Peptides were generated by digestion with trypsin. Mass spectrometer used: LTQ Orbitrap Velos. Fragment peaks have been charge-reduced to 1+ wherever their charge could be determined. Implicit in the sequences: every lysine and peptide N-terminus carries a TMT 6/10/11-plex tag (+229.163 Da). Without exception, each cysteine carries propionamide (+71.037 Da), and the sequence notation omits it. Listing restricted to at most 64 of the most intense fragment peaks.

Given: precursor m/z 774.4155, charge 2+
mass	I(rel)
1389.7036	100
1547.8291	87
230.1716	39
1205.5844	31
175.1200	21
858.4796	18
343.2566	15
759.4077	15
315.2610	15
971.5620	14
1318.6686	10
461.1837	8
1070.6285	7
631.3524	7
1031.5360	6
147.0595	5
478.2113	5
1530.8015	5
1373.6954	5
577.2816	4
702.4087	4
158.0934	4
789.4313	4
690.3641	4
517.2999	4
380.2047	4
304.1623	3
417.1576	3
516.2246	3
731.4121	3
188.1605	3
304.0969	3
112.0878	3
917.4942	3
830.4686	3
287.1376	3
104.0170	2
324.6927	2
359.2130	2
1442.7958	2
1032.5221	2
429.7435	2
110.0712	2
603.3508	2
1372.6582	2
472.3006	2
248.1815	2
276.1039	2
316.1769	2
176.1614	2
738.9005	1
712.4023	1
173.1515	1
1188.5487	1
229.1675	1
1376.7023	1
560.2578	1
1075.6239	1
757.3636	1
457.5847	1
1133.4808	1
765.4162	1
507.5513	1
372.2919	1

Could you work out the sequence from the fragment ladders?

Precursor m/z 774.4155, charge 2+, neutral mass 1546.816 Da.

The y series is read from the C-terminus and starts from water plus a proton (19.018):
y1 175.1200: +156.1022 = R
y2 304.1623: +129.0423 = E
y3 478.2113: +174.0490 = C(+71.04)
y4 577.2816: +99.0703 = V
y5 690.3641: +113.0825 = L/I
y6 789.4313: +99.0672 = V
y7 917.4942: +128.0629 = Q
y8 1031.5360: +114.0418 = N
y9 1205.5844: +174.0484 = C(+71.04)
What remains between the final y ion and the whole peptide (MH+)? 342.24 = L/I with the terminal +229.16

b ladder from the N-terminus, baseline proton = 1.007:
b1 343.2566: +342.2493 = L/I with the terminal +229.16
b2 517.2999: +174.0433 = C(+71.04)
b3 631.3524: +114.0525 = N
b4 759.4077: +128.0553 = Q
b5 858.4796: +99.0719 = V
b6 971.5620: +113.0824 = L/I
b7 1070.6285: +99.0665 = V
From the last b ion to the whole peptide (MH+, less water): 459.18 = a gap (residues unknown)

With a calculated mass of 1546.816 Da, ICNQVLVCER is the matched peptide. The mass differences alone cannot distinguish L from I.

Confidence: 99%
Fragment annotation: {"precursor": 1547.8291, "intact tag": 230.1716, "y9": 1205.5844, "y1": 175.1200, "b5": 858.4796, "b1": 343.2566, "b4": 759.4077, "a1": 315.2610, "b6": 971.5620, "y3-NH3": 461.1837, "b7": 1070.6285, "b3": 631.3524, "y8": 1031.5360, "y3": 478.2113, "y4": 577.2816, "y1-NH3": 158.0934, "y6": 789.4313, "y5": 690.3641, "b2": 517.2999, "y2": 304.1623, "int CNQ": 417.1576, "int CNQV": 516.2246, "a4": 731.4121, "imm R-NH3": 112.0878, "y7": 917.4942, "y2-NH3": 287.1376, "a3": 603.3508, "y9-NH3": 1188.5487, "y4-NH3": 560.2578, "precursor-H2O++": 765.4162}